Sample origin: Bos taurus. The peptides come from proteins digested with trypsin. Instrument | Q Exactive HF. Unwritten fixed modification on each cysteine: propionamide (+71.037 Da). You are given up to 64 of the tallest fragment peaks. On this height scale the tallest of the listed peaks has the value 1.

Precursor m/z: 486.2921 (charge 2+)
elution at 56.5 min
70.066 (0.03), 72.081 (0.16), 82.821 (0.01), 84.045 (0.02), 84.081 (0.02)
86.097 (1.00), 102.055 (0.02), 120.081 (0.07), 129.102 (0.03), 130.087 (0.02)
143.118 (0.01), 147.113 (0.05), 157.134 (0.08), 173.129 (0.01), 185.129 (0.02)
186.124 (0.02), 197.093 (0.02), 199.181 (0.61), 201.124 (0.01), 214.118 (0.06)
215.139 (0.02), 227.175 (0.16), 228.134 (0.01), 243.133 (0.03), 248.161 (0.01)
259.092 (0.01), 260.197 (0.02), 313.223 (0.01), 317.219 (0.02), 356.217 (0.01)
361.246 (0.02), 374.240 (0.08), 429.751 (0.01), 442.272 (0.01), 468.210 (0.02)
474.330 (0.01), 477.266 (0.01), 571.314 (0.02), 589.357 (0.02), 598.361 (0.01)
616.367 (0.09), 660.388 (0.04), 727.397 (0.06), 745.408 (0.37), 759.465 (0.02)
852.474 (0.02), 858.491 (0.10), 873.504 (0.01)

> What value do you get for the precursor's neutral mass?
Applying (m/z − 1.00728) × 2 yields 970.570 Da.

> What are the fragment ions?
{"147.113": "y1 +K", "260.197": "y2 +I", "317.219": "y3 +G", "374.240": "y4 +G", "616.367": "y6 +EL", "745.408": "y7 +E", "858.491": "y8 +L", "429.751": "y8 2+", "227.175": "b2 +LL", "356.217": "b3 +E", "129.102": "y1-H2O", "130.087": "y1-NH3", "598.361": "y6-H2O", "727.397": "y7-H2O", "199.181": "a2", "215.139": "internal-LE-CO", "228.134": "internal-LGG", "243.133": "internal-LE", "259.092": "internal-EE", "84.045": "immonium E-H2O", "84.081": "immonium K-NH3", "86.097": "immonium L/I", "102.055": "immonium E"}

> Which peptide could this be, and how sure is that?
LLEELGGIK
Confidence in the match: almost certain, 99%

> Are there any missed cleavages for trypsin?
No missed sites.

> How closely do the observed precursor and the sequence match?
The error is -0.3 ppm relative to the theoretical m/z of 486.2922.